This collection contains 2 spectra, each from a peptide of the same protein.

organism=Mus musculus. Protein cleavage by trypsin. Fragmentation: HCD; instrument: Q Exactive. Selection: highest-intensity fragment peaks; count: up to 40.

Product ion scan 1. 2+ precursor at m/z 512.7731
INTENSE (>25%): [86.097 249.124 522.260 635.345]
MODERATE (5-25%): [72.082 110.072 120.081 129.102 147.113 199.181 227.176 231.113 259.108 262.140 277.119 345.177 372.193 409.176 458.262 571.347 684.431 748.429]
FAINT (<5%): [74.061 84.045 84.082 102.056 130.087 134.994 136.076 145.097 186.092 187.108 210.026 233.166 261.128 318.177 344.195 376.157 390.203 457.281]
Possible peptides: {"EFLILM(ox)DK": 0.99}
Annotated peaks:
* 84.045 = Imm-E-H2O
* 84.082 = Imm-K-NH3
* 86.097 = Imm-L/I
* 102.056 = a1
* 120.081 = Imm-F
* 129.102 = y1-H2O
* 130.087 = y1-NH3
* 147.113 = y1
* 199.181 = LI-CO internal
* 227.176 = LI internal
* 249.124 = a2
* 259.108 = b2-H2O
* 261.128 = LM(ox) internal
* 262.140 = y2
* 277.119 = b2
* 318.177 = y5 2+
* 345.177 = y3-CH4SO
* 372.193 = b3-H2O
* 376.157 = LM(ox)D internal
* 390.203 = b3
* 409.176 = y3
* 458.262 = y4-CH4SO
* 522.260 = y4
* 571.347 = y5-CH4SO
* 635.345 = y5
* 684.431 = y6-CH4SO
* 748.429 = y6

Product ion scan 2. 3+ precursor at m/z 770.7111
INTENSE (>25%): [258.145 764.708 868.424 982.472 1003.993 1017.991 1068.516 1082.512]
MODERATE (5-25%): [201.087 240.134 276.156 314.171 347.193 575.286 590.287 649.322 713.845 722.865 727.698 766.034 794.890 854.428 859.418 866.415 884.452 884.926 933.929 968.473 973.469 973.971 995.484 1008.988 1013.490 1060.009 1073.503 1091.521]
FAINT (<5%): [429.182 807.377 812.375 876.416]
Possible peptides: {"EALIDRGEEFAGRGSFPMAEK": 0.99}
Annotated peaks:
* 201.087 = b2
* 258.145 = y2-H2O
* 276.156 = y2
* 314.171 = b3
* 347.193 = y3
* 429.182 = PMAE internal
* 575.286 = y5
* 649.322 = y12 2+
* 713.845 = y13 2+
* 722.865 = b13 2+
* 727.698 = y20 3+
* 764.708 = precursor-H2O 3+
* 794.890 = b15 2+
* 859.418 = b16-H2O 2+
* 866.415 = y8
* 868.424 = b16 2+
* 876.416 = y16-NH3 2+
* 884.452 = b8
* 884.926 = y16 2+
* 933.929 = y17-NH3 2+
* 973.469 = b18-H2O 2+
* 973.971 = b18-H2O 2+ isotope
* 982.472 = b18 2+
* 995.484 = b9-H2O
* 1008.988 = b19-H2O 2+
* 1013.490 = b9
* 1017.991 = b19 2+
* 1073.503 = b20-H2O 2+
* 1082.512 = b20 2+

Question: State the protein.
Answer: Cytochrome P450 2C29 (Cyp2c29, Q64458).

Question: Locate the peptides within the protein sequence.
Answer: EALIDRGEEFAGRGSFPMAEK (85-105), EFLILMDK (193-200).

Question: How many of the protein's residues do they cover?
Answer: covered=29; length=490 residues; coverage=6%